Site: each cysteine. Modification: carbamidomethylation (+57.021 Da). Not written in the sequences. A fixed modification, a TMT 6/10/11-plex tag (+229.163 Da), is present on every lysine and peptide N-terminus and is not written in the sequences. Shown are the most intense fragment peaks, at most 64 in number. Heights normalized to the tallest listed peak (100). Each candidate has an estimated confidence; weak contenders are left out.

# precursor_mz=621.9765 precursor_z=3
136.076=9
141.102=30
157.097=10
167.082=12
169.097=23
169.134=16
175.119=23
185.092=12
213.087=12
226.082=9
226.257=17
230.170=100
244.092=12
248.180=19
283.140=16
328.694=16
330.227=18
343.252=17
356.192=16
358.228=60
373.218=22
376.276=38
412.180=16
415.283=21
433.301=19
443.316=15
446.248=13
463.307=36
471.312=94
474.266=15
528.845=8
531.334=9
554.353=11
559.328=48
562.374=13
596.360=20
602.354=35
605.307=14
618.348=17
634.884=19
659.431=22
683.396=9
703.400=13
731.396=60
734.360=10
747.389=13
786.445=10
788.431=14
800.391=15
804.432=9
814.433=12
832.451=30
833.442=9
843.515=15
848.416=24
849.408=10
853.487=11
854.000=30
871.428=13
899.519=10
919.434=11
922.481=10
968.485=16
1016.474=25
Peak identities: 175.119 -> y1; 230.170 -> tag ion; 283.140 -> internal-PAN; 356.192 -> y3-NH3; 358.228 -> b1; 373.218 -> y3; 412.180 -> internal-PANE; 443.316 -> a2; 471.312 -> b2; 474.266 -> y4; 554.353 -> b3-CH4SO; 605.307 -> y5; 618.348 -> b3; 683.396 -> b4-CH4SO; 747.389 -> b4; 919.434 -> y8; 1016.474 -> y9
Rank 1: QLM[Oxidation]ETPANEMTPTR (likely, 80%); else QLMETPANEM[Oxidation]TPTR (long shot, 15%)
Precursor neutral mass: 1862.908 Da

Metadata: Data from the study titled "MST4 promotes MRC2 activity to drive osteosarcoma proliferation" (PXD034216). The sample originates from Homo sapiens. The enzyme used for digestion was trypsin. For these measurements the instrument was Orbitrap Fusion and fragmentation was done by HCD.